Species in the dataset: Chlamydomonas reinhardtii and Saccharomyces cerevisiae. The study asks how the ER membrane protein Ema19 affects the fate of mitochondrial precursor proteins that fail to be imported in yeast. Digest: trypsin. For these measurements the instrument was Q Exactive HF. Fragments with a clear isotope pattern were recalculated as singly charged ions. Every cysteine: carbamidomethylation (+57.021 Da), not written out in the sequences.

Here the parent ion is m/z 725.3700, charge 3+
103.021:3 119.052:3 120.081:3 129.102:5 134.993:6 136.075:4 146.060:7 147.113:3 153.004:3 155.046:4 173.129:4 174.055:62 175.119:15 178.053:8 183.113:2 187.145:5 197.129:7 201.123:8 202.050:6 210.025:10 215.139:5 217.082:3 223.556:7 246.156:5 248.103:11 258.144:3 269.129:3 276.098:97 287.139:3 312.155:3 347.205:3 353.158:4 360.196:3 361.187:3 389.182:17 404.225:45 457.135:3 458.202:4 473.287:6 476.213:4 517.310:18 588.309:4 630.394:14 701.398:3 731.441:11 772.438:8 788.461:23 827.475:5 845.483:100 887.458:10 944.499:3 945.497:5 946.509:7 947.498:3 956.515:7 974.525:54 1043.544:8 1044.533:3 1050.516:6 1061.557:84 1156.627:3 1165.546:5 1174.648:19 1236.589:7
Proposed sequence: AWEDVRGWLSEGGTLIGTAR
Match probability: 99%
Not ruled out: nothing close
Modified residues: none
Formula: C96H148N28O30
Precursor error: -1.6 ppm
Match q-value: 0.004
Taxon: Saccharomyces cerevisiae
Termini: one end was not made by the enzyme
Residues the ladder does not order: A1-W8
Fragment matches:
103.021 3 unknown
119.052 3 unknown
120.081 3 unknown
129.102 5 unknown
134.993 6 unknown
136.075 4 unknown
146.060 7 unknown
147.113 3 unknown
153.004 3 unknown
155.046 4 unknown
173.129 4 int. LS-CO
174.055 62 unknown
175.119 15 y1
178.053 8 unknown
183.113 2 int. LS-H2O
187.145 5 int. TL-CO
197.129 7 int. TL-H2O
201.123 8 int. LS
202.050 6 unknown
210.025 10 unknown
215.139 5 int. TL
217.082 3 int. SE
223.556 7 unknown
246.156 5 y2
248.103 11 unknown
258.144 3 unknown
269.129 3 unknown
276.098 97 unknown
287.139 3 unknown
312.155 3 unknown
347.205 3 y3
353.158 4 unknown
360.196 3 unknown
361.187 3 unknown
389.182 17 unknown
404.225 45 y4
457.135 3 unknown
458.202 4 unknown
473.287 6 unknown
476.213 4 unknown
517.310 18 y5
588.309 4 unknown
630.394 14 y6
701.398 3 unknown
731.441 11 y7
772.438 8 unknown
788.461 23 y8
827.475 5 y9-H2O
845.483 100 y9
887.458 10 unknown
944.499 3 unknown
945.497 5 unknown
946.509 7 unknown
947.498 3 unknown
956.515 7 y10-H2O
974.525 54 y10
1043.544 8 y11-H2O
1044.533 3 y11-NH3
1050.516 6 unknown
1061.557 84 y11
1156.627 3 y12-H2O
1165.546 5 unknown
1174.648 19 y12
1236.589 7 unknown